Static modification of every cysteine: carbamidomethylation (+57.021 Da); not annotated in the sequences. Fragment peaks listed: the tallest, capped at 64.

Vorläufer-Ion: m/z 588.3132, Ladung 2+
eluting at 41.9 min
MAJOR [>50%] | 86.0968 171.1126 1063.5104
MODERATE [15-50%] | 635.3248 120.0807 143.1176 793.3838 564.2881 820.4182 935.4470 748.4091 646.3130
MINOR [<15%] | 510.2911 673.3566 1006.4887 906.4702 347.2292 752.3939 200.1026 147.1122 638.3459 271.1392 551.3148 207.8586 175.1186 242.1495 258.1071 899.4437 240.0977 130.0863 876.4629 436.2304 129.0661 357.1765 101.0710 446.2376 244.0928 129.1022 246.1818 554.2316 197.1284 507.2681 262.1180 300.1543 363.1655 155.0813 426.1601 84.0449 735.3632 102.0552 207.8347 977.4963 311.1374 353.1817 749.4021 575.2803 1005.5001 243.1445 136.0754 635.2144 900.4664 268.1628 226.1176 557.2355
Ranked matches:
- GLEQIAGAGFGR	0.99
Elemental formula: C51H82N16O16
Theoretical neutral mass: 1174.6095 Da
Share of listed intensity explained: 52%
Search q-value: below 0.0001
Species: Amycolatopsis mediterranei
Precursor neutral mass: 1174.612 Da
Peak identities:
mz,ion
84.0449,imm(E-H2O)
86.0968,imm(L/I)
101.0710,imm(Q)
102.0552,imm(E)
120.0807,imm(F)
129.0661,internal AG
143.1176,a2
171.1126,b2
175.1186,y1
200.1026,internal AGA
240.0977,internal EQ-H2O
258.1071,internal EQ
262.1180,internal GFG
300.1543,b3
436.2304,y4
507.2681,y5
564.2881,y6
635.3248,y7
748.4091,y8
876.4629,y9
1005.5001,y10
Probably co-isolated: LGADFYYTVK, charge 2, m/z 588.80; its peaks: y1 147.1122, b3 242.1495, y2 246.1818, y3 347.2292, b4 357.1765, y4 510.2911, y5 673.3566, y6 820.4182, y7 935.4470, y8 1006.4887, y9 1063.5104

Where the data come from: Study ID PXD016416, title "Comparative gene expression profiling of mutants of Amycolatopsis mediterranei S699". The sample derives from Amycolatopsis mediterranei S699. Experimental condition: material: cells. The protease here was trypsin. Measured on Q Exactive.